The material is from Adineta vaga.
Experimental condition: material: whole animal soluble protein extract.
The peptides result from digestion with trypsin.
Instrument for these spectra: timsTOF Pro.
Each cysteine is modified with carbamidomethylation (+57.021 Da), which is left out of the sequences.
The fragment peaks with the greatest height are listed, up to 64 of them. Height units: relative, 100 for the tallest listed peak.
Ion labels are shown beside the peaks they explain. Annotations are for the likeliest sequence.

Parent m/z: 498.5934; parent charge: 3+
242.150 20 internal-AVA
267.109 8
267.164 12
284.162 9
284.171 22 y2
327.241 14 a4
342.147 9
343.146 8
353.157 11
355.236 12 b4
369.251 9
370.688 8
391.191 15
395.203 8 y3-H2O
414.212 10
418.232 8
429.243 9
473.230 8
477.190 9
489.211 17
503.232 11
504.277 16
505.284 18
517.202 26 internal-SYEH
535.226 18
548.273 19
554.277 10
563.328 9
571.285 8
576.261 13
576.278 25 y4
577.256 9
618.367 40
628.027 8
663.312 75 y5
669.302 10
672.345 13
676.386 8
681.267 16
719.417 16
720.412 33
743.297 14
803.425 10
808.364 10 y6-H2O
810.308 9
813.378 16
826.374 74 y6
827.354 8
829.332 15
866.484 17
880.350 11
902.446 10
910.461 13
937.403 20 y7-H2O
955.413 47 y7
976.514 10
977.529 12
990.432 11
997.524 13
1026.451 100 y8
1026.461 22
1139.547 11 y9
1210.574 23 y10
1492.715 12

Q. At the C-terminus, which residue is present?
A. K, lysine.

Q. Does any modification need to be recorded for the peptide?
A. Modifications to report: none.

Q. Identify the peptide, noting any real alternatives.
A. IAVALAEYSYEHK - 99%

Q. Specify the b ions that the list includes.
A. b4.

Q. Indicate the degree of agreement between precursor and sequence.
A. Using the theoretical m/z of 498.5927, one obtains an error of +1.5 ppm.